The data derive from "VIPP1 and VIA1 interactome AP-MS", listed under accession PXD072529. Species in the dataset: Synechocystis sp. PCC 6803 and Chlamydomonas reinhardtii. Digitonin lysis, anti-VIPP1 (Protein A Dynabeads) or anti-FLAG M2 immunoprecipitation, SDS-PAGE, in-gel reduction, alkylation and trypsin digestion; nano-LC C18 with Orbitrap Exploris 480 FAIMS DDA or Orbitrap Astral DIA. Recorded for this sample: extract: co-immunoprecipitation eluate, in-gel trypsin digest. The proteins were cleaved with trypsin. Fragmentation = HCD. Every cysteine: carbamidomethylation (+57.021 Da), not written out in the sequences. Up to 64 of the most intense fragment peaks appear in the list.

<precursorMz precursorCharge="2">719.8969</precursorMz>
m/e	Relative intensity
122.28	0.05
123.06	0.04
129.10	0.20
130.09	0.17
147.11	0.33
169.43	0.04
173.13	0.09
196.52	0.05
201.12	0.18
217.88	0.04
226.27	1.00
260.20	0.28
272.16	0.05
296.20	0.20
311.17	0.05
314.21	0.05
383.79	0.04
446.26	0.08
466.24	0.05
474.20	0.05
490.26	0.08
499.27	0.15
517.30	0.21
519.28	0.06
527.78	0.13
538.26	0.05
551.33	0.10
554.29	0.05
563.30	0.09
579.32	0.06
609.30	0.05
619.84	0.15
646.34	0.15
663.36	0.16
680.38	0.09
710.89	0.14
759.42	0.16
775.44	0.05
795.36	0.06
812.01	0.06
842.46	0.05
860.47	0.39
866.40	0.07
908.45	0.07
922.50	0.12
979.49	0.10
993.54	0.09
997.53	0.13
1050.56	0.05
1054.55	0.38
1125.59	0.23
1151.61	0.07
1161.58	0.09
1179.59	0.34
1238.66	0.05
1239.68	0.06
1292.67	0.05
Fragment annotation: 147.11 y1, 260.20 y2, 446.26 y4, 517.30 y5, 646.34 y6, 759.42 y7, 860.47 y8, 997.53 y9, 499.27 y9^2, 1054.55 y10, 527.78 y10^2, 1125.59 y11, 563.30 y11^2, 619.84 y12^2, 663.36 y13^2, 201.12 b2, 314.21 b3, 579.32 b6, 680.38 b7, 922.50 b9, 993.54 b10, 1050.56 b11, 1179.59 b12, 129.10 y1-H2O, 130.09 y1-NH3, 842.46 y8-H2O, 490.26 y9-H2O^2, 554.29 y11-H2O^2, 296.20 b3-H2O, 775.44 b8-H2O, 1161.58 b12-H2O, 173.13 a2, 551.33 a6, 1151.61 a12, 710.89 precursor-H2O^2, 272.16 internal SLA
Peptide call: LSLAGHTIEAGEIK, confident, 99%
PTMs: none
Chemical formula: C63H107N17O21
Precursor error: -2.4 ppm
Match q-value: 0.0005
From protein: isoleucine--tRNA ligase (CHLRE_16g651750v5, A8J9F3)
Protein positions: 953-966
Peptide ends: one end was not made by the enzyme
Order not shown by the fragments: none